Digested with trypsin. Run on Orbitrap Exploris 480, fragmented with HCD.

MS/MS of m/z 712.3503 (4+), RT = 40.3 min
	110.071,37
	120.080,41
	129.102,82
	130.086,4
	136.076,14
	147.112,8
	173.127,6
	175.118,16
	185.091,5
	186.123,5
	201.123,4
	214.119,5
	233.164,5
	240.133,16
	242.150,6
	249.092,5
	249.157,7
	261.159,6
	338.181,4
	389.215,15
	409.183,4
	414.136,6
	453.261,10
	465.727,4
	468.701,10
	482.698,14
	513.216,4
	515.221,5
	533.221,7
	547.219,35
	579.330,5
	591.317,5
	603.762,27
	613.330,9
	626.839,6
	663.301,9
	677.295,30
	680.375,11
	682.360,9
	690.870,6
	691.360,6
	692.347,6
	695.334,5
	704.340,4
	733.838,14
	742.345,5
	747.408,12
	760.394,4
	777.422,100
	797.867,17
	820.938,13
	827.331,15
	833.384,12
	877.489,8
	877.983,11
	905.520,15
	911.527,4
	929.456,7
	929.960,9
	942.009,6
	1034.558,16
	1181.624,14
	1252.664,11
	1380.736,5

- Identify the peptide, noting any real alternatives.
  M(ox)EHVQADHELFLQAFEKPTQIYR (confidence 99%)

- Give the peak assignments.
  {"110.07": "immonium H", "120.08": "immonium F", "136.08": "immonium Y", "175.12": "y1", "233.16": "internal LF-CO", "242.15": "internal LQ", "249.09": "a2", "261.16": "internal LF", "338.18": "y2", "389.22": "y6++", "453.26": "y7++", "482.70": "b8++", "513.22": "b4", "547.22": "b9++", "579.33": "y4", "591.32": "y9++", "603.76": "b10++", "626.84": "y10++", "677.30": "b11++", "680.38": "y5", "682.36": "y11-NH3++", "690.87": "y11++", "733.84": "b12++", "747.41": "y12++", "760.39": "y6-NH3", "777.42": "y6", "797.87": "b13++", "820.94": "y13++", "827.33": "b7", "833.38": "b14++", "877.49": "y14++", "905.52": "y7", "942.01": "y15++", "1034.56": "y8", "1181.62": "y9", "1252.66": "y10", "1380.74": "y11"}

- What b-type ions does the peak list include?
  b4, b7, b8, b9, b10, b11, b12, b13 and b14.

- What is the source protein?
  Polycomb protein SUZ12 (SUZ12, Q15022), residues 76 to 98.